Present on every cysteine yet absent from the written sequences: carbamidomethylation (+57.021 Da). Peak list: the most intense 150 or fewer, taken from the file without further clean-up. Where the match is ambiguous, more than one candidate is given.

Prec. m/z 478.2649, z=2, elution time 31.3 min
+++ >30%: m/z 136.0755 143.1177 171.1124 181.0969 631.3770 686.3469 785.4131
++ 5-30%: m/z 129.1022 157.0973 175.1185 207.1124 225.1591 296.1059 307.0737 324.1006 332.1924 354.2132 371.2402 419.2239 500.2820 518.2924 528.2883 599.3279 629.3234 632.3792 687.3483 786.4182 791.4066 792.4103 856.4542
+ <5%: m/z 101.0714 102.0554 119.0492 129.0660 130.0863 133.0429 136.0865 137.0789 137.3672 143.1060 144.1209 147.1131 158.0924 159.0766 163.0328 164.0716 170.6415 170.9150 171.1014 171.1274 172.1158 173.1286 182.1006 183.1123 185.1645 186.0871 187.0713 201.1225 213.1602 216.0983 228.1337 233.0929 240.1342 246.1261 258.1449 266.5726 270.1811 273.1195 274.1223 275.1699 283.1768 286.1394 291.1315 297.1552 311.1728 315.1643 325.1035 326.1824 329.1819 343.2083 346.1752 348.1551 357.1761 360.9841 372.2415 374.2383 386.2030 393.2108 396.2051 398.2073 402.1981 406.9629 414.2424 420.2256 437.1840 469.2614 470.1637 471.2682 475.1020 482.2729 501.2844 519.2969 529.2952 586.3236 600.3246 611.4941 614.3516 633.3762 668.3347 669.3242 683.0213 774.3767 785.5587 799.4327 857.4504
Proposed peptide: VAVGEEPVR (confident, 99%)
Monoisotopic mass: 954.5134 Da | Precursor error: +1.9 ppm | Share of listed intensity explained: 48% | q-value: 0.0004 | Protein: Ferredoxin (AXG93_2022s1050, A0A176VXL2) | Position in protein: 71-79 | Organism: Marchantia polymorpha
Peak labels:
  102.0554 immonium E
  143.1177 a2
  144.1209 a2 isotope
  158.0924 y1-17
  159.0766 internal GE-28
  171.1124 b2
  172.1158 b2 isotope
  175.1185 y1
  187.0713 internal GE
  228.1337 internal AVG
  270.1811 b3
  286.1394 internal VGE
  315.1643 y5^2+
  354.2132 y3-17
  357.1761 internal AVGE
  371.2402 y3
  372.2415 y3 isotope
  393.2108 y7^2+
  469.2614 p-18^2+
  482.2729 y4-18
  500.2820 y4
  501.2844 y4 isotope
  629.3234 y5
  668.3347 y6-18
  669.3242 y6-17
  686.3469 y6
  687.3483 y6 isotope
  785.4131 y7
  786.4182 y7 isotope
  856.4542 y8
  857.4504 y8 isotope
Probably mixed in: VGLSAGGAPAR, charge 2, m/z 478.27; its peaks: b2 157.0973, y3 343.2083, y4 414.2424, y5 471.2682, y6 528.2883, y7 599.3279

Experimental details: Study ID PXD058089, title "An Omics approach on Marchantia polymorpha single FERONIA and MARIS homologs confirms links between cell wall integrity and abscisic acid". Source species: Marchantia polymorpha. Experimental condition: run type: fraction series; material: thallus with rhizoids; pooled conditions: Tak-1, Tak-2, Mpfer-1, Mpmri-1; extract: strong cation exchange fractionation; fraction: SCX fraction 5. The proteins had been digested by trypsin. Fragmentation by HCD; spectra measured on Q Exactive Plus.